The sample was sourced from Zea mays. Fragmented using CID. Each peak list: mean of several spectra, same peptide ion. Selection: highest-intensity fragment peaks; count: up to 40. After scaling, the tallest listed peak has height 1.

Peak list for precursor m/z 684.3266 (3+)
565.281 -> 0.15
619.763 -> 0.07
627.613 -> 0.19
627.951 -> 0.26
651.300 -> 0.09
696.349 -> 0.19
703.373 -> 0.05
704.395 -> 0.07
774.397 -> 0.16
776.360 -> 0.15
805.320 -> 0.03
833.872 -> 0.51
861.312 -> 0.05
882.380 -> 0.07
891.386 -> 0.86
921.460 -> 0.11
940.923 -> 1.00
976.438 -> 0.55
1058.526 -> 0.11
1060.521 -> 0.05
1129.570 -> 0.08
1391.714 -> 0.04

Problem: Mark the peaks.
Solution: y7 at 703.373; y8 at 774.397; y9 at 921.460; y10 at 1058.526; y11 at 1129.570; y11++ at 565.281; y13 at 1391.714; y13++ at 696.349; y14++ at 776.360; y15++ at 833.872; y16++ at 891.386; y17++ at 940.923; y17+++ at 627.613; y18++ at 976.438; y18+++ at 651.300; y16-H2O++ at 882.380; b7-H2O at 805.320; y17+++ iso1 at 627.951

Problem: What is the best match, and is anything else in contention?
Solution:
1. VAVDN[Deamidated]C[Carbamidomethyl]YVAHFASDGVAVR: 0.99